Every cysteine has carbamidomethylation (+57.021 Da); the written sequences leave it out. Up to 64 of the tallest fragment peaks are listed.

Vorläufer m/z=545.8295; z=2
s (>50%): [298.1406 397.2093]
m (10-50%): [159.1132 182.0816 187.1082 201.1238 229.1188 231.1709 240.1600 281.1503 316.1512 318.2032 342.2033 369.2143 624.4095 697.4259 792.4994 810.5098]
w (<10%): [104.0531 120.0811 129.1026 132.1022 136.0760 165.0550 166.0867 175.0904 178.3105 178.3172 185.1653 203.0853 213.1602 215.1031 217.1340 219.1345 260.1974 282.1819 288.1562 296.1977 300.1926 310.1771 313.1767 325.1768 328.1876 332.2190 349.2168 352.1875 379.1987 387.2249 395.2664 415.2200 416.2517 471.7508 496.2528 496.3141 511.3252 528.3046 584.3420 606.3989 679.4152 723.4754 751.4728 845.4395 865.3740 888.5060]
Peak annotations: y1 (182.0816), y2 (281.1503), b2 (187.1082), b4 (416.2517), b6 (584.3420), b7 (697.4259), b7++ (349.2168), b8 (810.5098), b7-H2O (679.4152), b8-H2O (792.4994), a2 (159.1132), internal PAL (282.1819), internal PALI (395.2664), immonium Y (136.0760)
Peptide call: SVKTPALIVY (0.99)
Modified residues: none | Elemental formula: C52H87N11O14 | Theoretical neutral mass: 1089.6434 Da | Error: +1.0 ppm | Explained intensity: 27% | Backbone bonds with an ion: 6 of 9 | Protein match: Putative protein-lysine deacylase ABHD14B (ABHD14B, Q96IU4) | Species: Homo sapiens | Measured neutral mass: 1089.644 Da | Peptide ends: one end was not made by the enzyme

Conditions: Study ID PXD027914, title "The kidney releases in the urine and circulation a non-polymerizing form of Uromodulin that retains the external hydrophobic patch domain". Sample source (organism): Homo sapiens. Experimental condition: method: Orbitrap Fusion Lumos, chymotrypsin digest, EThcD. Enzyme: chymotrypsin. Which fragmentation method? HCD.